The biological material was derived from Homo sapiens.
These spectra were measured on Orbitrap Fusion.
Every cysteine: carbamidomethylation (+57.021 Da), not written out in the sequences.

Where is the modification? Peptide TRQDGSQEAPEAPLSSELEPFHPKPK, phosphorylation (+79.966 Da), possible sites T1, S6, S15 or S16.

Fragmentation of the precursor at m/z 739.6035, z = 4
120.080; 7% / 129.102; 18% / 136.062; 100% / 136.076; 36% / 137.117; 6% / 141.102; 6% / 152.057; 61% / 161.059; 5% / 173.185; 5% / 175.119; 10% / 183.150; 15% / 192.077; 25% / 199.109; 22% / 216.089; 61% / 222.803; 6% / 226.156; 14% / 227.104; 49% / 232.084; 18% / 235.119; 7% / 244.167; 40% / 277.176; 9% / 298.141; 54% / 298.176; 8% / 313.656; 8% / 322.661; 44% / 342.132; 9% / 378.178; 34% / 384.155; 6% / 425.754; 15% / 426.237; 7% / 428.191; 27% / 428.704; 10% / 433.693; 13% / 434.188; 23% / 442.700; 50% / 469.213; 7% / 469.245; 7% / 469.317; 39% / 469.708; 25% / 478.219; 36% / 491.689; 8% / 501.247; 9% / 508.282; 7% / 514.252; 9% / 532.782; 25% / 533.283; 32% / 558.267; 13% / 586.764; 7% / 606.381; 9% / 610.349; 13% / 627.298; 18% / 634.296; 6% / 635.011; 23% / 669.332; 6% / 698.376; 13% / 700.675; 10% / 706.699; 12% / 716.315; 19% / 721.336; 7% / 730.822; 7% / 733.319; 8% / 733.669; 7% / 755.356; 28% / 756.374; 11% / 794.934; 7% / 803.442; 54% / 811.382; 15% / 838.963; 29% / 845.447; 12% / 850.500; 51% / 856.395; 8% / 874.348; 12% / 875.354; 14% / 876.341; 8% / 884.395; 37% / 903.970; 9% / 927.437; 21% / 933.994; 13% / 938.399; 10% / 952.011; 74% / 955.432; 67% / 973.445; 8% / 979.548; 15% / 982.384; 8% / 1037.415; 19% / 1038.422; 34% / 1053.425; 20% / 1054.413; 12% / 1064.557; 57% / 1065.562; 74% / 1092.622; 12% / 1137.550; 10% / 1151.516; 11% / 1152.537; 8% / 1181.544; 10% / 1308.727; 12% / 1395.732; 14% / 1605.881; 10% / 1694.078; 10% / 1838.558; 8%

Checked against b4 at 501.247 and b5 at 558.267: S6 fits, no fit for T1. The modification must be on S6, not on S15, to fit y14++ at 803.442, y15++ at 838.963 and y17++ at 952.011. Fits S6, not S16: y14++ at 803.442, y15++ at 838.963 and y17++ at 952.011. The residue carrying it is S6: TRQDGS[+79.9663]QEAPEAPLSSELEPFHPKPK.

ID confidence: 98%
Fragment assignments:
120.080,Imm-F
129.102,y1-H2O
226.156,y2-H2O
244.167,y2
298.141,internal-EAP
298.176,internal-PLS
378.178,b7-H3PO4++
425.754,y7++
442.700,b8-H3PO4++
469.317,y4
478.219,b9-H3PO4++
491.689,b8++
501.247,b4
508.282,internal-PEAPL
514.252,internal-PLSSE
558.267,b5
606.381,y5
627.298,b6-H3PO4
635.011,y17+++
698.376,y12++
755.356,b7-H3PO4
794.934,y14-NH3++
803.442,y14++
838.963,y15++
850.500,y7
884.395,b8-H3PO4
952.011,y17++
955.432,b9-H3PO4
979.548,y8
982.384,b8
1053.425,b9
1054.413,b9 isotope
1092.622,y9
1181.544,b11-H3PO4
1308.727,y11
1395.732,y12
1605.881,y14